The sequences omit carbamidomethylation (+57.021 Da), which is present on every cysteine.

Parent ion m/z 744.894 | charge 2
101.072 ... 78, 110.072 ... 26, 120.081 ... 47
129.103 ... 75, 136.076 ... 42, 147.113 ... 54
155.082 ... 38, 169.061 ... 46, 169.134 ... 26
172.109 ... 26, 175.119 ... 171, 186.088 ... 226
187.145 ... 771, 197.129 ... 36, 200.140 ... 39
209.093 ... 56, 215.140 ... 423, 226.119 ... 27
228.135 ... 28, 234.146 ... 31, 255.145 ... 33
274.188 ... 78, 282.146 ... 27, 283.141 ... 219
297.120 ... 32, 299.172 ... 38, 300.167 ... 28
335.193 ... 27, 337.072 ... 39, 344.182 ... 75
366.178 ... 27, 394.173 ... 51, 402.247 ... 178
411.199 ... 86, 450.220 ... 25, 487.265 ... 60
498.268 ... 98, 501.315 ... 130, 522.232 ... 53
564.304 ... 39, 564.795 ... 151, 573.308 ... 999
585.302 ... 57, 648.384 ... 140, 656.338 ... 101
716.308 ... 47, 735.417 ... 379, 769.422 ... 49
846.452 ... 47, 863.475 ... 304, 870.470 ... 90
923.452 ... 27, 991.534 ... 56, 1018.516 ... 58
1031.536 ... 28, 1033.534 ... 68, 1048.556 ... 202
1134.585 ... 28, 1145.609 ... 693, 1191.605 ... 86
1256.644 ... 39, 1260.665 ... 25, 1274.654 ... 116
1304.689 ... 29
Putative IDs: {"TIEPGQQSFVQVR": "99%"}
Formula: C65H105N19O21
Bond coverage: 11 of 12
Source protein: Endoglin (ENG, P17813)
Protein positions: 466-478
Annotation: 573.308 is y10++, 187.145 is a2, 1145.609 is y10, 215.140 is b2, 735.417 is y6, 863.475 is y7, 186.088 is internal-GQ, 283.141 is internal-PGQ, 1048.556 is y9, 402.247 is y3, 175.119 is y1, 564.795 is y10-NH3++, 648.384 is y5, 501.315 is y4, 1274.654 is y11, 411.199 is internal-PGQQ, 101.072 is Q immonium, 274.188 is y2, 344.182 is b3, 487.265 is y8-H2O++, 991.534 is y8, 846.452 is y7-NH3, 120.081 is F immonium, 1256.644 is y11-H2O, 200.140 is internal-VQ-CO, 564.304 is y10-H2O++, 155.082 is internal-PG, 197.129 is b2-H2O, 1031.536 is y9-NH3, 228.135 is internal-VQ

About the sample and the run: This one is from Homo sapiens. Sample details: material: bladder tissue; method: LC-MS/MS, Q Exactive HF. Precursors were fragmented using HCD.